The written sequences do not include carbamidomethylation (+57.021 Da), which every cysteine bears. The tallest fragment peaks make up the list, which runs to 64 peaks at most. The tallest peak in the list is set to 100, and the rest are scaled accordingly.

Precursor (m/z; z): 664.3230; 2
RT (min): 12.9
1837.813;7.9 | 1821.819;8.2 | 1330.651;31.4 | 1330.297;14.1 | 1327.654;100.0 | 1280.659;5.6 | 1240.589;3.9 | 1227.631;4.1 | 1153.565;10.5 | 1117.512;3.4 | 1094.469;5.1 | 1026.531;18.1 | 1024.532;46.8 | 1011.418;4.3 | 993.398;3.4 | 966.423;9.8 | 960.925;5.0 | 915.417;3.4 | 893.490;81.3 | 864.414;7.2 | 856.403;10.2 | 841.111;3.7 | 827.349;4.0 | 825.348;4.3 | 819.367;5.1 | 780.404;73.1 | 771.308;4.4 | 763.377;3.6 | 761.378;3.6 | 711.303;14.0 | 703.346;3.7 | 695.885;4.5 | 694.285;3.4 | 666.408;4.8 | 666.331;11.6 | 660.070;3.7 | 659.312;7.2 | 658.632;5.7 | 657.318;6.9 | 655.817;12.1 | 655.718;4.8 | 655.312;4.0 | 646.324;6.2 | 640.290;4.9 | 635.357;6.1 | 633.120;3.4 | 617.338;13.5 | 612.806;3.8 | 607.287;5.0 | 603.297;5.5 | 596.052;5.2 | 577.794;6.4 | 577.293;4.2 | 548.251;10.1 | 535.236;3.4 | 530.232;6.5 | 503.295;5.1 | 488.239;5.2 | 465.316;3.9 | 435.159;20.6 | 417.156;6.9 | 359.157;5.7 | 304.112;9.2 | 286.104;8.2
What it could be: {"SSEMLYNWVAK": "99%"}
Calculated monoisotopic mass: 1326.6278 Da; Share of listed intensity explained: 46%; Bond coverage: 8 of 10; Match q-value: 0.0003; From protein: L-arabinose-binding periplasmic protein (araF, P02924); Protein positions: 286-296; Protein's organism: Escherichia coli; Neutral mass: 1326.631 Da; Order not shown by the fragments: V9-K11
Annotated peaks: 286.104 -> b3-18, 304.112 -> b3, 435.159 -> b4, 503.295 -> y4, 530.232 -> b5-18, 577.293 -> y9^2+, 617.338 -> y5, 655.312 -> precursor-18^2+, 655.817 -> precursor-17^2+, 711.303 -> b6, 763.377 -> y6-17, 780.404 -> y6, 825.348 -> b7, 893.490 -> y7, 993.398 -> b8-18, 1011.418 -> b8, 1024.532 -> y8, 1153.565 -> y9, 1240.589 -> y10

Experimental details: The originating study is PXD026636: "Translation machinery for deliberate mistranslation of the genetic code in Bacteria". Sample source (organism): Escherichia coli. Sample conditions: material: affinity-purified GFP-mCherry reporter protein; extract: trypsin and chymotrypsin digest. Digestion enzyme: trypsin. Acquisition was done on timsTOF Pro.